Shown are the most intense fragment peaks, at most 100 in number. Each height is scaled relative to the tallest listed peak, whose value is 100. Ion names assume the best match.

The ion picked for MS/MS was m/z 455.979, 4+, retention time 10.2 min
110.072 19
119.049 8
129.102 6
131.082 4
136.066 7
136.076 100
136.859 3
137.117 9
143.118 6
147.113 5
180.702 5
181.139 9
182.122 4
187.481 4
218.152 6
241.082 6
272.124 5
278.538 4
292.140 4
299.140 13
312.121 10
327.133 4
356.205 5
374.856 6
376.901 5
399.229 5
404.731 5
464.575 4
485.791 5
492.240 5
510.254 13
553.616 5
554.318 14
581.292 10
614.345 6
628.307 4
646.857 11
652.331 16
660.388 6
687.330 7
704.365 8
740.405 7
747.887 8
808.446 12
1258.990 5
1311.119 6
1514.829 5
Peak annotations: y1+ +R[+6.0201] = 181.139 | y5+ = 614.345 | y6++ +P = 356.205 | y7+ +P = 808.446 | y7++ = 404.731 | y8++ +R[+6.0201] = 485.791 | y9++ +H = 554.318 | y11++ +GQ = 646.857 | y12++ +D = 704.365 | y13++ +S = 747.887 | b2+ +YY = 327.133 | a2+ = 299.140 | imm(H) = 110.072 | imm(Y) = 136.076
First choice: YYSDGQHR[+6.0201]PPPAQHR[+6.0201] - 0.99
Modifications: a heavy SILAC label on R8 and a heavy SILAC label on R15
Elemental formula: C67[13C]12H113N27O23
Bonds covered: 9 of 14
Protein match: Claudin-23 (CLDN23, Q96B33)
Observed mass: 1819.887 Da
Order not fixed by the main ion series: G5-Q6, P11-H14

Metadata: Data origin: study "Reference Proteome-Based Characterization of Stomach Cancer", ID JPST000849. The sample was obtained from Homo sapiens. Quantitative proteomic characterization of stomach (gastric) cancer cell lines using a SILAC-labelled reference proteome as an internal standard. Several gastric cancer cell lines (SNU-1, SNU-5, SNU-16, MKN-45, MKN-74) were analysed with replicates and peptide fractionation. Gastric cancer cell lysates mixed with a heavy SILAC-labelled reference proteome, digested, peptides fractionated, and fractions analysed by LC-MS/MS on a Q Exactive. The sample: strain: SNU-16; material: cells; health: stomach cancer; fraction: fraction 6. Proteins were digested with trypsin. Acquisition details: instrument Q Exactive, fragmentation HCD.